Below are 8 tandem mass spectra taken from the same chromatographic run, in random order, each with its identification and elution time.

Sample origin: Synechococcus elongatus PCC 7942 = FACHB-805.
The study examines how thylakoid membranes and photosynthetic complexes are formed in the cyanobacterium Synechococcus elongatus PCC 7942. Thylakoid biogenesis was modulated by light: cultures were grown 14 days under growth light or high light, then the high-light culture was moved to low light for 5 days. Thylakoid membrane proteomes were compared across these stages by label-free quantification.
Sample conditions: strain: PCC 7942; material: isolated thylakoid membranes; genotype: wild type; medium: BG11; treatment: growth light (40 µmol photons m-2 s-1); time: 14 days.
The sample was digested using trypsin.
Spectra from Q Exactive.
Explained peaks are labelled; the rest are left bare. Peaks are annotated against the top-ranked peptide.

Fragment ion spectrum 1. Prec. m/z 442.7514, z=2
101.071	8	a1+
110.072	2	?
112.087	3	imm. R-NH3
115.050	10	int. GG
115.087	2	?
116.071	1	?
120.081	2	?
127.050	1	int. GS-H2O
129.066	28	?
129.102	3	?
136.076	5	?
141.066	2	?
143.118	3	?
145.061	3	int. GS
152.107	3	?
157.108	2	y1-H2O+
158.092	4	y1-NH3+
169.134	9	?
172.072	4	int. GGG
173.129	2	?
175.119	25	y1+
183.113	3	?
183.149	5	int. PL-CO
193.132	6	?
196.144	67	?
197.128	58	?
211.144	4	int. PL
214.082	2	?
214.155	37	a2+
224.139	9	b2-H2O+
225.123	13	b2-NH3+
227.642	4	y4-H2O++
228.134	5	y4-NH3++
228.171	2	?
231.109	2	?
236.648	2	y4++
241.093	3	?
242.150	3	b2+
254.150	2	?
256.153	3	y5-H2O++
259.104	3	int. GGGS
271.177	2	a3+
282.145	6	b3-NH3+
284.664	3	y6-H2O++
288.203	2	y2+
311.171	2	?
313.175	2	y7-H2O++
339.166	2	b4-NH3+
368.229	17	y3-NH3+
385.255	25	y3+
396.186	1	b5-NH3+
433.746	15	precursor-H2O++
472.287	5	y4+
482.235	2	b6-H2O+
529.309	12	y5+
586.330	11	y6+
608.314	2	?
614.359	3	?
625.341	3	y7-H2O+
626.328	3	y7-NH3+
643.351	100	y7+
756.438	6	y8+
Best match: QIGGGSPLR (confident, 99%)
tR = 28.6 min

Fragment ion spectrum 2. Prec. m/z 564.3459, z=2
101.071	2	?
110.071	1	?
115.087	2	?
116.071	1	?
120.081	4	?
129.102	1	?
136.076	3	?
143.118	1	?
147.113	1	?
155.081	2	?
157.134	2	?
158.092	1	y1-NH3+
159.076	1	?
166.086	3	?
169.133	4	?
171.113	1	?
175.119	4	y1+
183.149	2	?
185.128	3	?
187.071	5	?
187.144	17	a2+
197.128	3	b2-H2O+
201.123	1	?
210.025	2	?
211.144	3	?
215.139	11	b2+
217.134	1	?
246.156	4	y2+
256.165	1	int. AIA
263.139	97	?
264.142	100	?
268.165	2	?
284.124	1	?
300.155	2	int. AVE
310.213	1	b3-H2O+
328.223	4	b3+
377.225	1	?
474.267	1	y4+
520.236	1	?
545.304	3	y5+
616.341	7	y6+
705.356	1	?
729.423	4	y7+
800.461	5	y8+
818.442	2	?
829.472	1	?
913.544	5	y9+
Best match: TLLAIAAVEAR (confident, 99%)
tR = 54.0 min

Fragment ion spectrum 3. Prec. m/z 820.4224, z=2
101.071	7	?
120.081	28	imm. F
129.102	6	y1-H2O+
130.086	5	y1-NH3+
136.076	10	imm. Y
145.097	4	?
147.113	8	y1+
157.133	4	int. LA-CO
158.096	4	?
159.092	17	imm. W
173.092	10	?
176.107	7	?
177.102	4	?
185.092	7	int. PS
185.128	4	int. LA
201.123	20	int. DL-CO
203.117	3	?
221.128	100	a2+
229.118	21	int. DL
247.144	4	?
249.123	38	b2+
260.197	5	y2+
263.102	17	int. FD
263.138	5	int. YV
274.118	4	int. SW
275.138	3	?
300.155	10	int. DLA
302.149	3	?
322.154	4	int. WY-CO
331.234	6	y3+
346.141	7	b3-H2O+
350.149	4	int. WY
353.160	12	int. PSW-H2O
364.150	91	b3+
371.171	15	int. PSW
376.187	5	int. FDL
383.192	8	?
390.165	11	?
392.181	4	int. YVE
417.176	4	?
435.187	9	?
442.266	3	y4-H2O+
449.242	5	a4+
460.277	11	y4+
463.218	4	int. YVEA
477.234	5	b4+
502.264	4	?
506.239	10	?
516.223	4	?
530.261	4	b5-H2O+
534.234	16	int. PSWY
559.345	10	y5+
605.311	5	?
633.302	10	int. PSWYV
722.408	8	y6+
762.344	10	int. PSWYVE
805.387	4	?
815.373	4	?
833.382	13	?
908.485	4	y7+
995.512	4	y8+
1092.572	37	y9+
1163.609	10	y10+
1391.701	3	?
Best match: TFDLAPSWYVEALK (confident, 99%)
tR = 69.9 min

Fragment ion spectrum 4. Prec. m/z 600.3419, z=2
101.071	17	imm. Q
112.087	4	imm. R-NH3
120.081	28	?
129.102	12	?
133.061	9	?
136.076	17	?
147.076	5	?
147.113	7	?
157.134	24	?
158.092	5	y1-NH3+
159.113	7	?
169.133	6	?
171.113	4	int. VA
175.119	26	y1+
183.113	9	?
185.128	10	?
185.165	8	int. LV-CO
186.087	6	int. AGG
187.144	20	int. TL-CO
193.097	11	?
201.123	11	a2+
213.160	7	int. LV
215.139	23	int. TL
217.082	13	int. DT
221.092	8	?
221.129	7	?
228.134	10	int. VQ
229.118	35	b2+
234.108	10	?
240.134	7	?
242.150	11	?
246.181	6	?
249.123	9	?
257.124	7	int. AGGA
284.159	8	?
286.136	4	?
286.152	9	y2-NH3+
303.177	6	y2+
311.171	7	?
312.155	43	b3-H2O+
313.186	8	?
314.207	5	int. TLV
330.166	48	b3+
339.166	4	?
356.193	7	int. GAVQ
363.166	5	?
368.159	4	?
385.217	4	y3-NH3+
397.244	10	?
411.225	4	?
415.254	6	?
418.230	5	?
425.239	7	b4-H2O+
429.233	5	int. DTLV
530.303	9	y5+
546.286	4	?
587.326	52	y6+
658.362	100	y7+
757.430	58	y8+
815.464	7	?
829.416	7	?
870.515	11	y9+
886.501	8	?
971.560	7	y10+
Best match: LDTLVAGGAVQR (confident, 99%)
tR = 38.0 min

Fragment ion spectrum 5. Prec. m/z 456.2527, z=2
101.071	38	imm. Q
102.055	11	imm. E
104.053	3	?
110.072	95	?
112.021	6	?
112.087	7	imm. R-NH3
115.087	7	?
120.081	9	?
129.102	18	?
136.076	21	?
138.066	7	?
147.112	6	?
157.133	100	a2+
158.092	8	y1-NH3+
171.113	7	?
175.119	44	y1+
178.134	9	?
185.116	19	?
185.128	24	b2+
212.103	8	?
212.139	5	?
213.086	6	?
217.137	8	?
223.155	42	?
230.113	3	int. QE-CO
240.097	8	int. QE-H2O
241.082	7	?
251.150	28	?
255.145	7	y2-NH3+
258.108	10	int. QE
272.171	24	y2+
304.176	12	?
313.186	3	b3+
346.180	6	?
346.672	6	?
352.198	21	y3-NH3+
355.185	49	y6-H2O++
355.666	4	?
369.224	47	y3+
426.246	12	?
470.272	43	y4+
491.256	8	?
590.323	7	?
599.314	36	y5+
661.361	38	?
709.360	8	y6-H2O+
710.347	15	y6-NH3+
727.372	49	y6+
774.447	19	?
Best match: AIQETPPR (confident, 99%)
tR = 22.2 min

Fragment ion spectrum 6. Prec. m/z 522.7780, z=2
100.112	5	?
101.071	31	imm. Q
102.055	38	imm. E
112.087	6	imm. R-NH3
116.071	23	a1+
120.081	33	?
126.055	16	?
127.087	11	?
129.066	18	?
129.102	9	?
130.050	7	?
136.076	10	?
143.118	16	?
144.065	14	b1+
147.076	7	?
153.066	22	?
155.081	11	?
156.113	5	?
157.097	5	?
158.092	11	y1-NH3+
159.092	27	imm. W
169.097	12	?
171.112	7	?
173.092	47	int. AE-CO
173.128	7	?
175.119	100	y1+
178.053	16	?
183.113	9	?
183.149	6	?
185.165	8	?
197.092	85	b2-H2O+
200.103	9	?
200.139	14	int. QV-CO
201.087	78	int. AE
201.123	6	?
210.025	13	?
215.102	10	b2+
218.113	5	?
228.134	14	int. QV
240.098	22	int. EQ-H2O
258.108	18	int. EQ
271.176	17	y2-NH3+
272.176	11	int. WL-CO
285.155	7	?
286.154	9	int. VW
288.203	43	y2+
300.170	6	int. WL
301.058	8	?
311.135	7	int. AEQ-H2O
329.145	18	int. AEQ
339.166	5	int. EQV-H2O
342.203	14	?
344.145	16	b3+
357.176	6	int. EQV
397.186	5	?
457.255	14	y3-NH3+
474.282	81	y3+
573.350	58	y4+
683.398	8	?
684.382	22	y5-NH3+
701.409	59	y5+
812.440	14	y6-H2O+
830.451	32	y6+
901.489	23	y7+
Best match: (+42.01)-TAEQVWLR (confident, 99%)
tR = 58.5 min

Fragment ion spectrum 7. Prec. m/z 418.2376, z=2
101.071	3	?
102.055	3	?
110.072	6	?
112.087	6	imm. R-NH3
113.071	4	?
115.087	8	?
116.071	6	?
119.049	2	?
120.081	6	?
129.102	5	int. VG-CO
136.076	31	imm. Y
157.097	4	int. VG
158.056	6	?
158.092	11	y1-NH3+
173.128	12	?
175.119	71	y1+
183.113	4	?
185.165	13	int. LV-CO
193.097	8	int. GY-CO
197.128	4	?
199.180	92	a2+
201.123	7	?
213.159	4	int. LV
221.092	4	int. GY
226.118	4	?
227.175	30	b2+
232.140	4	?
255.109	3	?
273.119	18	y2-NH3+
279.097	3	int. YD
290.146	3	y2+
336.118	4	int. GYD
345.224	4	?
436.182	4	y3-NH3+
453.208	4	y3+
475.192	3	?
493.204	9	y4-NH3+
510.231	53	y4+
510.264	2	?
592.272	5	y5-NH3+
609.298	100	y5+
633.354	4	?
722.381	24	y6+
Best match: ILVGYDR (confident, 99%)
tR = 34.5 min

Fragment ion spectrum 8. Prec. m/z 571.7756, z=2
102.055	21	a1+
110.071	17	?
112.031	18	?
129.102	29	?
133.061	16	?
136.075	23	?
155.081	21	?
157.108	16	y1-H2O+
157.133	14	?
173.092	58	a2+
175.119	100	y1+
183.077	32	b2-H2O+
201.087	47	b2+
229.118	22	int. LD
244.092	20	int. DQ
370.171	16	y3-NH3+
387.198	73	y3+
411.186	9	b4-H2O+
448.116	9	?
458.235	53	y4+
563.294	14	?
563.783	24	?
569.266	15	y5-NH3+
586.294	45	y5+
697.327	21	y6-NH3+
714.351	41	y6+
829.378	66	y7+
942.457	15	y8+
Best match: EALDQQAPDR (confident, 99%)
tR = 24.2 min